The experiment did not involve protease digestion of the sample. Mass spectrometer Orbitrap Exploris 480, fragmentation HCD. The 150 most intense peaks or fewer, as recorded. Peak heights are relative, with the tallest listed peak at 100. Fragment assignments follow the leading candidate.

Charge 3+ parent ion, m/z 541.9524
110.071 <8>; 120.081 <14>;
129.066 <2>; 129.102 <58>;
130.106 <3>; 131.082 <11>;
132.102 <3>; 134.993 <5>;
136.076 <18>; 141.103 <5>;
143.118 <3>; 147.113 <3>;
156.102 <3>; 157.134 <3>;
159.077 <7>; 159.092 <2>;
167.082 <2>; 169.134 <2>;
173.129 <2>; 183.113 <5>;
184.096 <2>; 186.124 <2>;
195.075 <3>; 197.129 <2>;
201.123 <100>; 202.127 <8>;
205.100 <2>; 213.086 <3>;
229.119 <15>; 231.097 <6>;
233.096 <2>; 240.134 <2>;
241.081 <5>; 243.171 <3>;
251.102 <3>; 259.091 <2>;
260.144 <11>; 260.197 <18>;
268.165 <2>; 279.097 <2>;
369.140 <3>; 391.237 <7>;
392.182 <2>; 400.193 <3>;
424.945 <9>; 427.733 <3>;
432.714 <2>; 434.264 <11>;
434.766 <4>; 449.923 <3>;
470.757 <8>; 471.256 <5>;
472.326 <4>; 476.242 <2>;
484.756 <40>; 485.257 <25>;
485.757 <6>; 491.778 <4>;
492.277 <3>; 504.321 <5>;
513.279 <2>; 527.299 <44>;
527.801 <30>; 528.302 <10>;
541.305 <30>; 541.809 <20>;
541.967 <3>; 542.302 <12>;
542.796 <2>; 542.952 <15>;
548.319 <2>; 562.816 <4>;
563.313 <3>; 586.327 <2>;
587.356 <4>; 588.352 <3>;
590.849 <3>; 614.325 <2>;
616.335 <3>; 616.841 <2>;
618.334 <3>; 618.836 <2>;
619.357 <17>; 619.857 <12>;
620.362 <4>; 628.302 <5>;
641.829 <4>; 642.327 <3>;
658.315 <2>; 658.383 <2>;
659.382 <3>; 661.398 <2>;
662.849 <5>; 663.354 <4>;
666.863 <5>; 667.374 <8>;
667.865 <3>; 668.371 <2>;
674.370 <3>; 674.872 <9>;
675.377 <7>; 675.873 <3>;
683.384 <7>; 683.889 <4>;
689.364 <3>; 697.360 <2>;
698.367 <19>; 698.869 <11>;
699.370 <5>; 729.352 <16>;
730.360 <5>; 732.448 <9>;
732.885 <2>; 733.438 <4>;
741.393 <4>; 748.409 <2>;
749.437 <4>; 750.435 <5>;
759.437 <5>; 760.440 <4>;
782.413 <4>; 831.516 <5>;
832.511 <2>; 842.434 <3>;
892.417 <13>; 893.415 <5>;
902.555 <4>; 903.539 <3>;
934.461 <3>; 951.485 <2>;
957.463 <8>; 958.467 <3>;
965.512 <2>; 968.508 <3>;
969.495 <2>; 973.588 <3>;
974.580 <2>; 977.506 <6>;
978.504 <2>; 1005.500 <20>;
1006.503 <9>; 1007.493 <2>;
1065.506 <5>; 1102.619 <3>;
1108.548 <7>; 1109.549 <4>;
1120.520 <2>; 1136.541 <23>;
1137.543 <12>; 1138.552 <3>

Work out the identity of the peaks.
[(132.102, "y1"), (136.076, "imm. Y"), (201.123, "a2"), (202.127, "a2 isotope"), (229.119, "b2"), (243.171, "y2-NH3"), (260.197, "y2"), (391.237, "y3"), (392.182, "int(DYL)"), (400.193, "int(AGRD)"), (504.321, "y4"), (513.279, "b5"), (628.302, "b6"), (662.849, "y11++"), (663.354, "y11++ isotope"), (667.374, "y5"), (668.371, "y5 isotope"), (689.364, "y12-H2O++"), (698.367, "y12++"), (698.869, "y12++ isotope"), (699.370, "y12++ 2nd isotope"), (741.393, "b7"), (782.413, "y6"), (842.434, "b8"), (957.463, "b9"), (958.467, "b9 isotope"), (1120.520, "b10")]

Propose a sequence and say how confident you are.
1. DLAGRDLTDYLMKI: very high, 99%